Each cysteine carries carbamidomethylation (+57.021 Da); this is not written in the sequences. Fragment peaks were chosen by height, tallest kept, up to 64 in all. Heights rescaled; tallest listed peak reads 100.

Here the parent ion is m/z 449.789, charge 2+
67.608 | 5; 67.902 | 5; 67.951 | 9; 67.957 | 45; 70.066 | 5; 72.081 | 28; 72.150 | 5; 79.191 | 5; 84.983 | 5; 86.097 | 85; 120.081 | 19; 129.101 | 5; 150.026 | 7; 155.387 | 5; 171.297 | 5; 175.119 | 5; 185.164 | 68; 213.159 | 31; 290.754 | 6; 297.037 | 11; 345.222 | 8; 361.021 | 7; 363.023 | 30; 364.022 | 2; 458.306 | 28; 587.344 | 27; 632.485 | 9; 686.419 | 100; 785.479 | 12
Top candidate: IVVELLGR
Assignment confidence: very high
Could also be: none
PTMs: none
Intensity explained: 67%
Backbone bonds with an ion: 6 of 7
Observed mass: 897.563 Da
Order taken from the database: L6-G7
Annotation: 72.081 is imm V, 86.097 is imm L/I, 175.119 is y1, 185.164 is a2, 213.159 is b2, 345.222 is y3, 458.306 is y4, 587.344 is y5, 686.419 is y6, 785.479 is y7

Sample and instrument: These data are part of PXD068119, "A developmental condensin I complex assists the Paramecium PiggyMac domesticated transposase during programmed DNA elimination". The material is from Paramecium tetraurelia. Protease used: trypsin. MS used: timsTOF Pro 2.